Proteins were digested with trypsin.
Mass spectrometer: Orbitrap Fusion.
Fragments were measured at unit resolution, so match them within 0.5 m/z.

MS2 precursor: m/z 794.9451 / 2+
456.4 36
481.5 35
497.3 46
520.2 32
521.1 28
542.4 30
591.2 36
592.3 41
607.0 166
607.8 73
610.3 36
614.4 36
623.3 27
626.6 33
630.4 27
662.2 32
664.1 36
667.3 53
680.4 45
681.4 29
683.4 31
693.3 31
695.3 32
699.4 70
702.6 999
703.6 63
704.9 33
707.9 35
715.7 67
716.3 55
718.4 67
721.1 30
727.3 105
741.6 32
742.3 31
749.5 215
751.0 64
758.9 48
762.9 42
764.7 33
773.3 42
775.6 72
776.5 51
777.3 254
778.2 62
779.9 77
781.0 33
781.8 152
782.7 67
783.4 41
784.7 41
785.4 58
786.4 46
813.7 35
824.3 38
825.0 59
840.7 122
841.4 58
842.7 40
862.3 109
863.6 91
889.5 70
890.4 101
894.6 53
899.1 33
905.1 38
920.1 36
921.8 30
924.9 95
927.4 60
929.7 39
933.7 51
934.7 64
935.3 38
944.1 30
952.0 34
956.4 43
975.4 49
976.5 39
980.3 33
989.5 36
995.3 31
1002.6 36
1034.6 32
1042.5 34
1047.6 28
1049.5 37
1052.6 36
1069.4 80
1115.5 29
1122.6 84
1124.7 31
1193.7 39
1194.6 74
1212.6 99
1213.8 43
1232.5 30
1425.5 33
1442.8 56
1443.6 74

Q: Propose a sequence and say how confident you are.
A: ANPLAM(+15.99)ILSAAM(+15.99)LLK 99%

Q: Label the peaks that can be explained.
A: 702.6 [y(13)++], 749.5 [y(7)+], 862.3 [y(8)+], 727.3 [b(7)+], 1122.6 [y(10)+], 1069.4 [b(11)+], 927.4 [b(9)+], 1442.8 [b(14)+], 591.2 [y(5)+], 520.2 [y(4)+], 662.2 [y(6)+]